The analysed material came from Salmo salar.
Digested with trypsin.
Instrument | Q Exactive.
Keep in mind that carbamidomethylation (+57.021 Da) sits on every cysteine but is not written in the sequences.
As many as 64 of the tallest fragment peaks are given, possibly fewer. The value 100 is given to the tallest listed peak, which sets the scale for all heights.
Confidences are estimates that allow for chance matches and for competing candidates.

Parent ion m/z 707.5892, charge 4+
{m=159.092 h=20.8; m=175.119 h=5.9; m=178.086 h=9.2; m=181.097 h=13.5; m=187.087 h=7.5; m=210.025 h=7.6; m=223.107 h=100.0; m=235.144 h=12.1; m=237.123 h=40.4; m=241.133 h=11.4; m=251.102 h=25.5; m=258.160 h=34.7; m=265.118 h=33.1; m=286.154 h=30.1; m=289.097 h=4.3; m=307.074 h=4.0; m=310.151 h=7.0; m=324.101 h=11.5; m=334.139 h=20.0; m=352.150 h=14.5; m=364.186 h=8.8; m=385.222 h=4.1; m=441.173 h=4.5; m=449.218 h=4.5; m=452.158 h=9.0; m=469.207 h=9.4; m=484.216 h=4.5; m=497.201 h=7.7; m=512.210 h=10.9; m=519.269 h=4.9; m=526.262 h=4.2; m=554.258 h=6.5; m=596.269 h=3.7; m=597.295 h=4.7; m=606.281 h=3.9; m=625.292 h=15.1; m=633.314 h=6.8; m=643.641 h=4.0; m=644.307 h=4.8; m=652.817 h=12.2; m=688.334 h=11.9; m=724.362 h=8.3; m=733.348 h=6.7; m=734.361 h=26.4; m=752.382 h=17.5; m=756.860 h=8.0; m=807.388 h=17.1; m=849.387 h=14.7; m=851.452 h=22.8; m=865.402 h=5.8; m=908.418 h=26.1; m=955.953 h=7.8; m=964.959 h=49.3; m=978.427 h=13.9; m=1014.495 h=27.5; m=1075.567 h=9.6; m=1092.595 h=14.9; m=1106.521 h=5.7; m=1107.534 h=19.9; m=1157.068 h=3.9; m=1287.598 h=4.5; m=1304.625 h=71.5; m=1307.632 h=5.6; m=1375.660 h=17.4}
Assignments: a2 (223.107); y11 (1304.625); y17²⁺ (964.959); int. YT-CO (237.123); int. VW-CO (258.160); int. YT (265.118); int. VW (286.154); y18²⁺ (1014.495); y6 (734.361); y16²⁺ (908.418); b2 (251.102); immonium W (159.092); b3-H2O (334.139); y19²⁺ (1107.534); y12 (1375.660); y14²⁺ (807.388); y7 (849.387); b3 (352.150); y8 (978.427); y11²⁺ (652.817); y12²⁺ (688.334); int. TYV (364.186); y13²⁺ (756.860); y17-H2O²⁺ (955.953); b4-H2O (497.201); int. THA (310.151); y5 (633.314); y1 (175.119); y9 (1106.521); y4 (519.269); y11-NH3²⁺ (644.307); int. YVW (449.218); int. SDTH (441.173); y11-NH3 (1287.598); int. VWV (385.222); y17³⁺ (643.641); y20²⁺ (1157.068); b5-H2O (596.269)
Best hit: SYTYVWVLSDTHAPTKEDTNCLAR
How sure: 99%
Calculated mass: 2826.3283 Da | Precursor error: -0.2 ppm | Share of listed intensity explained: 75% | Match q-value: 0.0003 | From protein: ferroxidase (cp, A0A1S3KL83) | Protein positions: 157-180 | Protein's organism: Salmo salar | Observed mass: 2826.328 Da